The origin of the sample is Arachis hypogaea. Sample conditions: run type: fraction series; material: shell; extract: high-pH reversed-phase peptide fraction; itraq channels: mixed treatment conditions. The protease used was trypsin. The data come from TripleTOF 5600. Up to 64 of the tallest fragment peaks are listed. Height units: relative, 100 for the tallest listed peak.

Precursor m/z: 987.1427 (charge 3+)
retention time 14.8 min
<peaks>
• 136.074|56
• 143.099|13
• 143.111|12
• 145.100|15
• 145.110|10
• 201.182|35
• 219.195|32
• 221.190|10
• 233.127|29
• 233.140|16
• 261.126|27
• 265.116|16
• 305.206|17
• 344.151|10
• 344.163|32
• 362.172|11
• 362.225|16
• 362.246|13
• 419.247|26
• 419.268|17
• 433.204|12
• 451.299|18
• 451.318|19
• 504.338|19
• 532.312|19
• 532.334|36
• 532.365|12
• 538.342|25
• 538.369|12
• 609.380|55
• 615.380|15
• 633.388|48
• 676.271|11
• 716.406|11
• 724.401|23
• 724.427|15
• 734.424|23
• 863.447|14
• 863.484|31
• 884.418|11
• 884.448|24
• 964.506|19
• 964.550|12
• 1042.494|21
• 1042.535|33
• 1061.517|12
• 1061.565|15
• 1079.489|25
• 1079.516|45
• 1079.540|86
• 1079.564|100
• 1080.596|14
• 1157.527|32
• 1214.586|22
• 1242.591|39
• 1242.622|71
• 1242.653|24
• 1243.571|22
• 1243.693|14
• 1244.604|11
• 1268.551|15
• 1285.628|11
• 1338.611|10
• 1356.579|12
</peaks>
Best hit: [iTRAQ8plex]-GGITTETDYPYTAQDGTC[Carbamidomethyl]DASK[iTRAQ8plex]
Estimated probability: 99%
Alternatives: none
Modifications: an iTRAQ 8-plex tag on the N-terminus, carbamidomethylation on C18 and an iTRAQ 8-plex tag on K22
Chemical formula: C111[13C]14H195N31[15N]2O47S
Monoisotopic mass: 2958.4014 Da
Matched intensity: 48%
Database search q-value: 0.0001
Measured neutral mass: 2958.406 Da
Stretches of unproven order: P10-Q14, G16-T17
Assigned peaks: 1079.56 = b8; 1242.62 = b9; 136.07 = Y immonium; 609.38 = y3; 633.39 = b4; 532.33 = b3; 1157.53 = y8; 863.48 = b6; 419.25 = b2; 538.34 = y2; 884.45 = y5; 734.42 = b5; 1042.49 = y7; 451.32 = y1; 504.34 = a3; 964.51 = b7; 362.23 = b1; 265.12 = int. YT; 1268.55 = y9-NH3; 724.43 = y4; 615.38 = b4-H2O; 1061.52 = b8-H2O; 433.20 = int. PYTA; 362.17 = int. PYT; 716.41 = b5-H2O; 1338.61 = y10-H2O